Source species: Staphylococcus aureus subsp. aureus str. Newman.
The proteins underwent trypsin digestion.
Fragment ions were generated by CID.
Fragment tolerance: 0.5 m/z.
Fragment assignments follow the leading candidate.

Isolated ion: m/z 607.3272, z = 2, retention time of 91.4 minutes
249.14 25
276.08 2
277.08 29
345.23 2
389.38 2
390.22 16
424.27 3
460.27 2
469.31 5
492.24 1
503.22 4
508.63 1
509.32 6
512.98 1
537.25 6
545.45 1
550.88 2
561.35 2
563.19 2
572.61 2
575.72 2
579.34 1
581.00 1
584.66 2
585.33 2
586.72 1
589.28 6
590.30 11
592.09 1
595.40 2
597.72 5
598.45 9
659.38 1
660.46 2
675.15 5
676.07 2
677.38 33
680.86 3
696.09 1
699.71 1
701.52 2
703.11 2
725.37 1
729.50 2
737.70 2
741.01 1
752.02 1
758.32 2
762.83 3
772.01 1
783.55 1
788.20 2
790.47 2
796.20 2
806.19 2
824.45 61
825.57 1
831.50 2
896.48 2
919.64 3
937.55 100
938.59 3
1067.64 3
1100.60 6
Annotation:
m/z 503.22: y4
m/z 590.30: y5
m/z 677.38: y6
m/z 824.45: y7
m/z 937.55: y8
m/z 469.31: y8^2
m/z 1100.60: y9
m/z 550.88: y9^2
m/z 277.08: b2
m/z 390.22: b3
m/z 537.25: b4
m/z 1067.64: b9
m/z 919.64: y8-H2O
m/z 249.14: a2
m/z 509.32: a4
m/z 598.45: precursor-H2O^2
Interpretation: IYLFSSNLEK (prob. 99%)
Modifications: none; Calculated mass: 1212.6390 Da; Precursor mass error: +0.7 ppm; Share of listed intensity explained: 77%; Backbone bonds with an ion: 7 of 9; Source protein: Haloacid dehalogenase-like hydrolase (NWMN_2054, A0A0H3K9Q4); Residues: 165-174; Precursor neutral mass: 1212.640 Da; Residues whose order the peaks leave open: N7-E9